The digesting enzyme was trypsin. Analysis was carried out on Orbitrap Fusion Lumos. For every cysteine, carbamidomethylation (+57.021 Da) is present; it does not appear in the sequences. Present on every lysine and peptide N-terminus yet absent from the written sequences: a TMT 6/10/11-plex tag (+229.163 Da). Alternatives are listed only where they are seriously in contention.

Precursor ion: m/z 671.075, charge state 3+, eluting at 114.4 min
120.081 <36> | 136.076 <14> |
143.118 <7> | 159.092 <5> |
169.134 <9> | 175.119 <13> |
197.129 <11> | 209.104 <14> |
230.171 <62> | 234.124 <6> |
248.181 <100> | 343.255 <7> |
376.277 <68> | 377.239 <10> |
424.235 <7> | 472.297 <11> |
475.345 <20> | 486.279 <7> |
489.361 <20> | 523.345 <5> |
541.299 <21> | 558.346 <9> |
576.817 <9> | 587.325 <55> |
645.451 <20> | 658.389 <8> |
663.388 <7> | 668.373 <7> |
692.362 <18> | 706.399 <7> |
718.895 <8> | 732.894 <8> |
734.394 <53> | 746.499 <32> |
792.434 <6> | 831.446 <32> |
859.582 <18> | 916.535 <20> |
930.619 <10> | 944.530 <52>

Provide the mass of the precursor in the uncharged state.
Mass (neutral) 2010.203 Da, computed as (m/z − 1.00728) × 3.

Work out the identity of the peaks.
376.28 = y1; 489.36 = y2; 645.45 = y4; 746.50 = y5; 859.58 = y6; 930.62 = y7; 343.26 = b1; 472.30 = b2; 587.33 = b3; 734.39 = b4; 831.45 = b5; 944.53 = b6; 541.30 = b7^2; 576.82 = b8^2; 706.40 = a4; 916.54 = a6; 209.10 = internal HA; 120.08 = imm(F); 230.17 = intact tag

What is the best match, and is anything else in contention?
1) LEDFPIHAITGVLK | near certain, 99%

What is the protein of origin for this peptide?
Unconventional myosin-IXb (Myo9b, Q9QY06), residues 1717 to 1730.

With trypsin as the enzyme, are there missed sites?
No missed cleavages.